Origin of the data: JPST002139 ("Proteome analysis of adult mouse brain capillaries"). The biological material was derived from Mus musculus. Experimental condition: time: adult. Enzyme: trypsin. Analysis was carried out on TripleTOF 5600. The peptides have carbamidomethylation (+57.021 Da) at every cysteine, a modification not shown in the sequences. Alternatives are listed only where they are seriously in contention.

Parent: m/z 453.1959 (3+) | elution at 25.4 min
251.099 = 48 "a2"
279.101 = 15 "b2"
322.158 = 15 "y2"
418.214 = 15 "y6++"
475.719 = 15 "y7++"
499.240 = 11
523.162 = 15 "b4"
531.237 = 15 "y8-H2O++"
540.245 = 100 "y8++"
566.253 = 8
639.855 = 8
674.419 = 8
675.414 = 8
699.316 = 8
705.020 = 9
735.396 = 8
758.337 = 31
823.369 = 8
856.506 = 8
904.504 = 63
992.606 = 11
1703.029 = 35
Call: DYEDLREDM[Oxidation]R (prob. 90%)
Modified residues: oxidation on M9
Chemical formula: C54H84N16O23S
Calculated monoisotopic mass: 1356.5616 Da
Share of listed intensity explained: 52%
Bond coverage: 4 of 9
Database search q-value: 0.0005
Source protein: Laminin subunit gamma-1 (Lamc1, P02468)
Position in protein: 1304-1313
Protein's organism: Mus musculus
Precursor neutral mass: 1356.566 Da
Order not fixed by the main ion series: D1-Y2, L5-D8, M9-R10